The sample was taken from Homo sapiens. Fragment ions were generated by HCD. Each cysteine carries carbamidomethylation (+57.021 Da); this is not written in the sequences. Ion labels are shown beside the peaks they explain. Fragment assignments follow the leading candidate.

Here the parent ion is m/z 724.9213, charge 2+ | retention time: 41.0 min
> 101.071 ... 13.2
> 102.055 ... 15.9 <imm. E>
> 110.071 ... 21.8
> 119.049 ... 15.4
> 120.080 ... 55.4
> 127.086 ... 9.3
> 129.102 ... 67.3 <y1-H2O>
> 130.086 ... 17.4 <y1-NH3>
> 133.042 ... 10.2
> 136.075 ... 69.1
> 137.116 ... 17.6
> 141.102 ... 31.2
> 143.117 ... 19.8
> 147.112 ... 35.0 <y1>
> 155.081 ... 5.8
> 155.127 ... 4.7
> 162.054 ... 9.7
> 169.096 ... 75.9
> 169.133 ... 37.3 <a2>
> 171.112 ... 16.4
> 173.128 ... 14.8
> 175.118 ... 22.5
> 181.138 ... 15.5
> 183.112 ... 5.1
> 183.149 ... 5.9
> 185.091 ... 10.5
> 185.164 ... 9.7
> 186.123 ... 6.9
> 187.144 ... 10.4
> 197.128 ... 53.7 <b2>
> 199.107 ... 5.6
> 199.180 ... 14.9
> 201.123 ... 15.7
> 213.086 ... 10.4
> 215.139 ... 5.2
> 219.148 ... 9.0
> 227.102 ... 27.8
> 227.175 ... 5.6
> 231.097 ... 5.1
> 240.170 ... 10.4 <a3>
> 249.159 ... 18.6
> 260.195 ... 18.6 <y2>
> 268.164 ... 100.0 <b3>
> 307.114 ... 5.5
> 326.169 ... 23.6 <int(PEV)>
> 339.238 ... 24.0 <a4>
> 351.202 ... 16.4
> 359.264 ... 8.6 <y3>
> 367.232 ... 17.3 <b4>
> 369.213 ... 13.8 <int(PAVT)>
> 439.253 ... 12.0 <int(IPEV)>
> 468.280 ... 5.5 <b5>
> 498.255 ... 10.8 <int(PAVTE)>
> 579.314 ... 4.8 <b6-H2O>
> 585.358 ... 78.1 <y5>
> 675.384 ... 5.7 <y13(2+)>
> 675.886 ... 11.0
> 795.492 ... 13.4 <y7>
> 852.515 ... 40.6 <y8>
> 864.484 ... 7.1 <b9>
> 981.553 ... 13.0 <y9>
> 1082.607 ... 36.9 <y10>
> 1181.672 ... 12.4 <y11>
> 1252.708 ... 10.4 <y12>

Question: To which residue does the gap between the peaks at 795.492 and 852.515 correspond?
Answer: With a residue mass of 57.021, glycine (G) matches the gap of 57.023.

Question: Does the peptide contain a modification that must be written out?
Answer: No.

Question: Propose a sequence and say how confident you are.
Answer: VPAVTEGPIPEVLK
Conf.: 99%
Alternatives: -

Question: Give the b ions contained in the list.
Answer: b2, b3, b4, b5 and b9.

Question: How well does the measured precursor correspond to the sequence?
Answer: theoretical_mz=724.9216; error=-0.4 ppm.